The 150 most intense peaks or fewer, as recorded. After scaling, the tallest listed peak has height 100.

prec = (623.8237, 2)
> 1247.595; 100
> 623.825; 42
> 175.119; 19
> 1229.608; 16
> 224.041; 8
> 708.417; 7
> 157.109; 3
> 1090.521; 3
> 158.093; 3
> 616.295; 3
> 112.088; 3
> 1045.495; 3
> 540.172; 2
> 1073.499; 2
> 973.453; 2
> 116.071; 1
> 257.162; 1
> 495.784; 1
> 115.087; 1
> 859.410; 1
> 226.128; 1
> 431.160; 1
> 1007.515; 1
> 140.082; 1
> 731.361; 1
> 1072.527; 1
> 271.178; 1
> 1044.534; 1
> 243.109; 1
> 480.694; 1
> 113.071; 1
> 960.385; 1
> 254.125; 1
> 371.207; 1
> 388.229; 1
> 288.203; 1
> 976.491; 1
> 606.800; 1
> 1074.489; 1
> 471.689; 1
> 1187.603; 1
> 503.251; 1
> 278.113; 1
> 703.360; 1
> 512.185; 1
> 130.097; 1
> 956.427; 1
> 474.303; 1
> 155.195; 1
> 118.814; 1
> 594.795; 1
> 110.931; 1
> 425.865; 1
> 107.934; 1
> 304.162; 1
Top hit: RNFNQAQNVR
Chance of being right: 99%
Modified residues: none; Chemical formula: C51H83N21O16; Precursor error: +0.1 ppm; Share of listed intensity explained: 35%; Protein match: Transcription termination/antitermination protein NusA (nusA, P32727); Position in protein: 37-46; Species: Bacillus subtilis; Measured neutral mass: 1245.633 Da
Fragment assignments:
- imm. R-NH3, 112.088
- y1-H2O, 157.109
- y1-NH3, 158.093
- y1, 175.119
- b2-NH3, 254.125
- y2-NH3, 257.162
- y3-NH3, 371.207
- y3, 388.229
- precursor²⁺, 623.825
- a6, 703.360
- b6, 731.361
- b7, 859.410
- b8-NH3, 956.427
- b8, 973.453
- y8, 976.491
- a9, 1044.534
- b9, 1072.527
- y9-NH3, 1073.499
- y9, 1090.521

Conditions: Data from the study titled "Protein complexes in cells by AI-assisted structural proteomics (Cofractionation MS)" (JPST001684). The origin of the sample is Bacillus subtilis subsp. subtilis str. 168. Conditions of this sample: strain: 168. The protease here was trypsin. Measured on Q Exactive.